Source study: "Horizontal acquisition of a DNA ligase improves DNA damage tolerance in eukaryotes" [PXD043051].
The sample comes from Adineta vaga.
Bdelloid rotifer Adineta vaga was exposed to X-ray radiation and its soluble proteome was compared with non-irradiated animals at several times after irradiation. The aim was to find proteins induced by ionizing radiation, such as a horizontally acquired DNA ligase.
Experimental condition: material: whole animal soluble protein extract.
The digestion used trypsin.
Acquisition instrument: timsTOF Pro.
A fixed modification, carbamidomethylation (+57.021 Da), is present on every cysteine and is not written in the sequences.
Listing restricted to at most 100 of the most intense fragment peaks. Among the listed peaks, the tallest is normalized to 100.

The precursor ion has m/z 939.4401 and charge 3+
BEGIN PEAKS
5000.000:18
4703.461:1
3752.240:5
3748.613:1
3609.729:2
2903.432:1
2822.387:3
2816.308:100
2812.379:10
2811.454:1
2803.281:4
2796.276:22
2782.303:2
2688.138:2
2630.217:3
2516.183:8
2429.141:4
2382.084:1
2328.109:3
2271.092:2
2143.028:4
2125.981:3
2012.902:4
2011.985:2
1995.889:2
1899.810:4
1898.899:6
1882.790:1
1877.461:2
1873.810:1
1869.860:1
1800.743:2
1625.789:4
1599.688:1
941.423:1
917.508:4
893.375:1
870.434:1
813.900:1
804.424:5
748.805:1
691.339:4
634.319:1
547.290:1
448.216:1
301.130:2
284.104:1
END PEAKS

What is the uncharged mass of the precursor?
The m/z less the proton mass (1.00728), all multiplied by 3, is 2815.298 Da.

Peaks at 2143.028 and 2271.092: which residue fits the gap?
It works out to 128.064, which fits glutamine (Q) (residue mass 128.059).

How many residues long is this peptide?
The peptide is 26 residues long.

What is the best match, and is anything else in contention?
1. WNSTGQMICIGHEDGNVIIGSVEGSR | 0.99

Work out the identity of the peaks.
  284.104 b(2)-NH3
  301.130 b(2)
  448.216 y(4)
  547.290 y(5)
  634.319 y(6)
  691.339 y(7)
  804.424 y(8)
  917.508 y(9)
  1625.789 y(16)
  1800.743 b(16)
  1882.790 b(17)-NH3
  1898.899 y(18)
  1899.810 b(17)
  1995.889 b(18)-NH3
  2011.985 y(19)
  2012.902 b(18)
  2125.981 b(19)
  2143.028 y(20)
  2271.092 y(21)
  2328.109 y(22)
  2429.141 y(23)
  2516.183 y(24)
  2630.217 y(25)
  2816.308 precursor